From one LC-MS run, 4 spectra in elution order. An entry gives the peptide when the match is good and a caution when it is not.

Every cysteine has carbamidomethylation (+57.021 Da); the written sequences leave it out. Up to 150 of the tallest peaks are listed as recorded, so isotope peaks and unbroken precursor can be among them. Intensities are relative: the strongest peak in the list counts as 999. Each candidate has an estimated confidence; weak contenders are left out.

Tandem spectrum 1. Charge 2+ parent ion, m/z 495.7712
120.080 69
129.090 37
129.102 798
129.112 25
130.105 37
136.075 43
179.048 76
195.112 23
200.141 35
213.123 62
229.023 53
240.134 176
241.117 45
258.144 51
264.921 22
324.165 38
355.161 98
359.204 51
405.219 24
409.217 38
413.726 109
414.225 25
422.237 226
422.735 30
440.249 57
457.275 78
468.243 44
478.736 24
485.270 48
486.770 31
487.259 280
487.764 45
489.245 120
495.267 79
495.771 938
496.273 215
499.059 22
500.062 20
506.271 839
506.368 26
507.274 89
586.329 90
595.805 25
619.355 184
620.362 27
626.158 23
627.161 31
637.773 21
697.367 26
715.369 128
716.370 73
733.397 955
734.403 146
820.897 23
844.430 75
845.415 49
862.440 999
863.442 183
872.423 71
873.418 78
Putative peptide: KENLPSRF - very high, 99%
Protein: Phosphatidylinositol 5-phosphate 4-kinase type-2 beta (PIP4K2B, P78356)
Measured neutral mass: 989.528 Da
Stretches of unproven order: S6-F8
What each peak is: 862.440 -> y7, 733.397 -> y6, 495.771 -> parent^2, 506.271 -> y4, 487.259 -> parent-NH3^2, 496.273 -> parent^2 M+1, 619.355 -> y5, 863.442 -> y7 M+1, 240.134 -> b2-H2O, 734.403 -> y6 M+1, 489.245 -> y4-NH3, 355.161 -> b3-NH3, 507.274 -> y4 M+1, 457.275 -> a4, 844.430 -> y7-H2O, 120.080 -> Imm-F, 258.144 -> b2, 845.415 -> y7-NH3, 485.270 -> b4, 241.117 -> b2-NH3, 487.764 -> parent-NH3^2 M+1, 468.243 -> b4-NH3, 409.217 -> y3, 486.770 -> parent-H2O^2, 620.362 -> y5 M+1, 129.112 -> Imm-R

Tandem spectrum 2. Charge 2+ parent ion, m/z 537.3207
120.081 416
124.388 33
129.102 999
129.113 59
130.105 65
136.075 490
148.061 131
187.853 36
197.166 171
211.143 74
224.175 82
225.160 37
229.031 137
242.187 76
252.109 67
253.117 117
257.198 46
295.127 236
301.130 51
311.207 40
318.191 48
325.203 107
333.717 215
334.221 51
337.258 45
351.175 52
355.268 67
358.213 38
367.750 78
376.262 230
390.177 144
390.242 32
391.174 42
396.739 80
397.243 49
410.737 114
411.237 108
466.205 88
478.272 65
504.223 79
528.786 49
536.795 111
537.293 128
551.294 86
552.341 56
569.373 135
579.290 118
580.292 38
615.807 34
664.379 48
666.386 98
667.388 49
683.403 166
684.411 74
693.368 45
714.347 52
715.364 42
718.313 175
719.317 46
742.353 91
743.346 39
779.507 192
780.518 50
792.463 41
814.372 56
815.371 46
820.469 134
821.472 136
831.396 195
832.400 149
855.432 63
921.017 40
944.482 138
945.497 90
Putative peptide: KKVVNPLFE - high, 90%
Protein: Large ribosomal subunit protein eL8 (RPL7A, P62424)
Measured neutral mass: 1072.627 Da
Stretches of unproven order: V3-N5
What each peak is: 120.081 -> Imm-F, 295.127 -> y2, 333.717 -> b6^2, 779.507 -> b7, 569.373 -> b5, 148.061 -> y1, 325.203 -> b6-NH3^2, 552.341 -> b5-NH3, 334.221 -> b6^2 M+1, 257.198 -> b2, 358.213 -> internal PLF
Probable co-eluting peptide: KLIDVNHYA, charge 2, m/z 536.79; its peaks: 242.187 -> b2, 253.117 -> y2, 355.268 -> b3, 390.177 -> y3, 683.403 -> b6, 718.313 -> y6, 820.469 -> b7, 831.396 -> y7, 944.482 -> y8

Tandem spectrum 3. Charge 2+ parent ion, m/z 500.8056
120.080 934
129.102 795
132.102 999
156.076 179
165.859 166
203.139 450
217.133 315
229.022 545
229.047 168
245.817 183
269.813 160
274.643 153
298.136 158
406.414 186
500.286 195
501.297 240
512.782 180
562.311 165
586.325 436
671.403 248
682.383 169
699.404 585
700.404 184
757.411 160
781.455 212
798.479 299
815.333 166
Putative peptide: KLTENLVAL - high, 90%
Measured neutral mass: 999.597 Da
Stretches of unproven order: K1-N5
What each peak is: 132.102 -> y1, 699.404 -> b6, 203.139 -> y2, 586.325 -> b5, 798.479 -> b7, 781.455 -> b7-NH3, 700.404 -> b6 M+1, 682.383 -> b6-NH3

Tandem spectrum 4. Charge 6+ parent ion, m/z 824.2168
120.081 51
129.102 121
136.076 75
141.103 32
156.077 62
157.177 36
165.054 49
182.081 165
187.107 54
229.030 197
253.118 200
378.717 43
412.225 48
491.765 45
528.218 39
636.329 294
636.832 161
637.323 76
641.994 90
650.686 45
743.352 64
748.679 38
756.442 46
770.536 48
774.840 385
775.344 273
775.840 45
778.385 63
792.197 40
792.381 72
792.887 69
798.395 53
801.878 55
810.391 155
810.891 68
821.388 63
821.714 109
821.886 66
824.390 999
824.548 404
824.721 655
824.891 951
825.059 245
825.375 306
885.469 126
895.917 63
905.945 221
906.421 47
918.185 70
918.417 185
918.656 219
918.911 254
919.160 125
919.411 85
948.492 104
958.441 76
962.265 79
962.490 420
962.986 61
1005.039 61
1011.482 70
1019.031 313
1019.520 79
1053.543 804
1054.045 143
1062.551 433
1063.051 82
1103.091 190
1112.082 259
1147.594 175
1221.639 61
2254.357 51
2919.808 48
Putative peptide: none found
Measured neutral mass: 4939.257 Da

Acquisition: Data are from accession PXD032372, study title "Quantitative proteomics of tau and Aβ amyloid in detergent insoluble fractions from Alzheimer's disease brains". The specimen is from Homo sapiens. 1% sarkosyl extraction of frontal cortex, 100,000g pellet, trypsin or Lys-N digestion, stable isotope labelled standards, label-free LC-MS/MS on Orbitrap. Experimental condition: material: frontal cortex; clinical group: Alzheimer's disease. Digestion protease: Lys-N. Fragmentation was carried out by HCD, with Orbitrap Eclipse as the instrument.